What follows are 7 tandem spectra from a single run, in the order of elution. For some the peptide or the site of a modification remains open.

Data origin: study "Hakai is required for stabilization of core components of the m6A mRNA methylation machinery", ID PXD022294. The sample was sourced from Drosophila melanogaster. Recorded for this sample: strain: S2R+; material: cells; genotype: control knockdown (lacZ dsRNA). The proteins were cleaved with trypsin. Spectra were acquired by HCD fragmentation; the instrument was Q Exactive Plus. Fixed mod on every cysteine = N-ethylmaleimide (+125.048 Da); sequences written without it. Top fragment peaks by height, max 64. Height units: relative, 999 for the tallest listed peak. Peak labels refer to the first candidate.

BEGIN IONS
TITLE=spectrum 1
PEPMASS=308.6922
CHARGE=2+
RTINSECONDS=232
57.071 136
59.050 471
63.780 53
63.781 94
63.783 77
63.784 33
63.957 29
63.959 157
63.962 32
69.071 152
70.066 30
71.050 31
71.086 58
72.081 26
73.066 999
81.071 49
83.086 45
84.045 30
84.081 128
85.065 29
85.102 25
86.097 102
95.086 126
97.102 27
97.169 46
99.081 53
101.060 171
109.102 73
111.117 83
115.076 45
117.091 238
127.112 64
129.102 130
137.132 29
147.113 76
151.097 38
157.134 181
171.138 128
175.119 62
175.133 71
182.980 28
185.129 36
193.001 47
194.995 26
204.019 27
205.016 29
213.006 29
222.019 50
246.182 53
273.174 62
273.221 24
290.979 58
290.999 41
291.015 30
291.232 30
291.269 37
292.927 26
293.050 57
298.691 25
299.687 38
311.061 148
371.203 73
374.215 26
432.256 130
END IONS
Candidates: no confident match

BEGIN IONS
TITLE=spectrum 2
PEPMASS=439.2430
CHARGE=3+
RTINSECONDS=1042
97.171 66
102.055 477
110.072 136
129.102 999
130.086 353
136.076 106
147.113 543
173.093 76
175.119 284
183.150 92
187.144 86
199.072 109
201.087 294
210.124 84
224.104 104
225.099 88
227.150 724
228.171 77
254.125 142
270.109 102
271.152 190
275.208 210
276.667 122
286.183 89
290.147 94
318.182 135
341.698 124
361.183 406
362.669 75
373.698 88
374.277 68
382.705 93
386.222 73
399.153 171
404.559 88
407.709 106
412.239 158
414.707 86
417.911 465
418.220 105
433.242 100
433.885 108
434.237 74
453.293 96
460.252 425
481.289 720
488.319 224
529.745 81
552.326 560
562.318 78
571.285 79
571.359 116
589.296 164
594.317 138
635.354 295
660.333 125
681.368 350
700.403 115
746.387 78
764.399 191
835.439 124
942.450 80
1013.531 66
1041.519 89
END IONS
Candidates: unidentified

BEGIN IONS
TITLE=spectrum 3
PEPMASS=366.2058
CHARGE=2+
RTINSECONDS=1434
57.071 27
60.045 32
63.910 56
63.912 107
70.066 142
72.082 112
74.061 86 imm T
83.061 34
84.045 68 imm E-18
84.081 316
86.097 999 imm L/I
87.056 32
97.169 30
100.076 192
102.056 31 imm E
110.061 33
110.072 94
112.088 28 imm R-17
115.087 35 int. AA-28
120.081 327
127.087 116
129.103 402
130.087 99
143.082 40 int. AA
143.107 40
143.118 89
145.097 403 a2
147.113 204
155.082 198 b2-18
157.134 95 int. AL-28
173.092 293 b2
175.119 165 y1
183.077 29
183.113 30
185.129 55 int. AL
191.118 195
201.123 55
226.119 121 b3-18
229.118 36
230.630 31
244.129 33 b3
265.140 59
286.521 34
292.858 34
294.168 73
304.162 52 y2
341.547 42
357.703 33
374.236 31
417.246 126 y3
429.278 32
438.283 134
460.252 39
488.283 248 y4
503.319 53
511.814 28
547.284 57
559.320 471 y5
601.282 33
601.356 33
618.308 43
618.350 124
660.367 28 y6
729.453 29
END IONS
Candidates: {"ATAALER": 0.90}
Chemical formula: C30H54N10O11
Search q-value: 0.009

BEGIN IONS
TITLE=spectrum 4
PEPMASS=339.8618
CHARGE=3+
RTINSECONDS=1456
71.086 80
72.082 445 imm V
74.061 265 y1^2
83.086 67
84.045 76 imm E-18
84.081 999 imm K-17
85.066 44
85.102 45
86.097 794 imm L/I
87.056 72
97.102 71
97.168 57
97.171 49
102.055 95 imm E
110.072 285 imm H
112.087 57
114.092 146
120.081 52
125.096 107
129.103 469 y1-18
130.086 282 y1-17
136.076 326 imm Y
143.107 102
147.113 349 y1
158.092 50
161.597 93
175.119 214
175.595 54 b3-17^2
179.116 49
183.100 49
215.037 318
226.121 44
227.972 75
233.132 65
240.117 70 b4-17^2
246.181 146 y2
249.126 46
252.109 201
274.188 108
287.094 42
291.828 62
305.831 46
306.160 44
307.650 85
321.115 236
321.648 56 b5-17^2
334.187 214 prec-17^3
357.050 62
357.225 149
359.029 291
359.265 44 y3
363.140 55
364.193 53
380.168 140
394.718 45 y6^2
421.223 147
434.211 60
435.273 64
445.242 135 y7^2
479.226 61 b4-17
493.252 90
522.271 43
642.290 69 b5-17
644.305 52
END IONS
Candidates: {"KTHEYLVK": 0.75}

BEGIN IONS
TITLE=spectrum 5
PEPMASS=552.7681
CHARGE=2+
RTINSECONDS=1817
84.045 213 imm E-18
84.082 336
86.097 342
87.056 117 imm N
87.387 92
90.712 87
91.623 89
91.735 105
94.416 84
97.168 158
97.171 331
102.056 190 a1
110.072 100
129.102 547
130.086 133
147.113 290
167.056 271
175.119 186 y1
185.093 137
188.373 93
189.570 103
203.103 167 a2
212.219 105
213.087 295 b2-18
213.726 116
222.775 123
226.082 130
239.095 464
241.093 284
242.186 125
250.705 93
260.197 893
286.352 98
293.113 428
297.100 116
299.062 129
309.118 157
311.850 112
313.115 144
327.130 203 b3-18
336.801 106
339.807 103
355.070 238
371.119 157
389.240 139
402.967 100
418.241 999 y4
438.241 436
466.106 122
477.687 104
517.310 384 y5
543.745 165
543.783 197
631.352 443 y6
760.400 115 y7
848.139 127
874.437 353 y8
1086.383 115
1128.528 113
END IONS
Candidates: {"ETNENVGSVR": 0.98}
Chemical formula: C43H73N15O19
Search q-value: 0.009

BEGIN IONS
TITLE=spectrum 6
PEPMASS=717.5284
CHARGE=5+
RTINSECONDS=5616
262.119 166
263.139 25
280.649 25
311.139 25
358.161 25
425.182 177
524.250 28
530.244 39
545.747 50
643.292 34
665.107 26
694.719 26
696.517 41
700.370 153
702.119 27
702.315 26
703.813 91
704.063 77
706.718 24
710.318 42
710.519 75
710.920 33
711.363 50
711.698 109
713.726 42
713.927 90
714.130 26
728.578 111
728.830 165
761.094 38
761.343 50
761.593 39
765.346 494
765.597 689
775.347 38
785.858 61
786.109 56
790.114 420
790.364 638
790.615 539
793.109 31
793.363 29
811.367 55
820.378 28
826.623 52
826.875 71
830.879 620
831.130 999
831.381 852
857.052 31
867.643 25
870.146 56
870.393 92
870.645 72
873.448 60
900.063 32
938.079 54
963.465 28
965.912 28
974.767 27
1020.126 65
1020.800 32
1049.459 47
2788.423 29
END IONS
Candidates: no peptide assigned

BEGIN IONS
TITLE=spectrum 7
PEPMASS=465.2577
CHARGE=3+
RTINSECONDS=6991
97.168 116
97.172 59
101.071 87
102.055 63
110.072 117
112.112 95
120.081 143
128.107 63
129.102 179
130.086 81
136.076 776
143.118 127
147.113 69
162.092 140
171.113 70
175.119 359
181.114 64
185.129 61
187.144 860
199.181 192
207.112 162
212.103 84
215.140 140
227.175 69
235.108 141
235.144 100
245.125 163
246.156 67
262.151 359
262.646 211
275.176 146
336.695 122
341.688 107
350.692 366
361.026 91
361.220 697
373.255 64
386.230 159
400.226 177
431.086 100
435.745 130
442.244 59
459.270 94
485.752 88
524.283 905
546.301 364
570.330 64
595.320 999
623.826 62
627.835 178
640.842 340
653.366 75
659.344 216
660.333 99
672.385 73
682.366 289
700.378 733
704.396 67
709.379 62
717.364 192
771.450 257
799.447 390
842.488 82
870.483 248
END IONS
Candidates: not identified